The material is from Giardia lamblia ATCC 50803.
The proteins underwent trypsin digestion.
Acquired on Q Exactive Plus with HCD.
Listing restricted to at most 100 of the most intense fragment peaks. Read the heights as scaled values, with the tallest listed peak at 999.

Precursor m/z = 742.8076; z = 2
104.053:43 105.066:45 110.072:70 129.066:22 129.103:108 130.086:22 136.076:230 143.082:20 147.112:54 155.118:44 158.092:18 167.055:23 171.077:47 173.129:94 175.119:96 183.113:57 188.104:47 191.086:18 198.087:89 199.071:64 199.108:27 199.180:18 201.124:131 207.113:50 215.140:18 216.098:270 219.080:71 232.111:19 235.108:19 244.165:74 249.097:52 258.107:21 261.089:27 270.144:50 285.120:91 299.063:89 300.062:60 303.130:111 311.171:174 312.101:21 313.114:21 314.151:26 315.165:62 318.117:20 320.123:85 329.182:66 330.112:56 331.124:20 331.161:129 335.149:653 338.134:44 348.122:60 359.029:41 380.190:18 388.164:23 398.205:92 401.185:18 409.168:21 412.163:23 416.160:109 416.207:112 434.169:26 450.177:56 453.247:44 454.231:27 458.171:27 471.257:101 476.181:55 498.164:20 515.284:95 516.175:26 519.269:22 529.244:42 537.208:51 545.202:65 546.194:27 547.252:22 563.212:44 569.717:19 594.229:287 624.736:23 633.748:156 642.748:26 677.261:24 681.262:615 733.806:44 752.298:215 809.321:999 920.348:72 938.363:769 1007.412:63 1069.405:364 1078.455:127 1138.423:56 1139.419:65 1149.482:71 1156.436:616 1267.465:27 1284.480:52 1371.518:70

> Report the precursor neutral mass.
1483.601 Da, where the mass equals 2 times (m/z − 1.00728).

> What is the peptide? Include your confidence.
ISQSMEGASGSDC[Carbamidomethyl]R (99%)

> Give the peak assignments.
immonium M 104.05
internal-GA 129.07
y1-17 158.09
a2 173.13
y1 175.12
b2-18 183.11
internal-SQ-28 188.10
internal-SM-28 191.09
internal-SQ-18 198.09
b2 201.12
internal-SQ 216.10
internal-SM 219.08
internal-EGA 258.11
internal-ME 261.09
internal-SQS-18 285.12
internal-SQS 303.13
b3-18 311.17
b3 329.18
internal-SME-18 330.11
y2 335.15
internal-SME 348.12
b4-18 398.21
internal-SQSM 434.17
y3 450.18
internal-QSME 476.18
b5-18 529.24
y4 537.21
b5 547.25
y11-18^2 569.72
y5 594.23
y12-18^2 633.75
y12^2 642.75
y13-18^2 677.26
y6 681.26
p-18^2 733.81
y7 752.30
y8 809.32
y9-18 920.35
y9 938.36
y10 1069.41
y11-18 1138.42
y11-17 1139.42
y11 1156.44
y12-17 1267.47
y13 1371.52

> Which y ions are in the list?
y1, y2, y3, y4, y5, y6, y7, y8, y9, y10, y11, y12 and y13.

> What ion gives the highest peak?
The peak at m/z 809.321 comes from y8, that is, the last 8 residues (GASGSDCR), charge 1+.

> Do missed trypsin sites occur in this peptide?
Zero.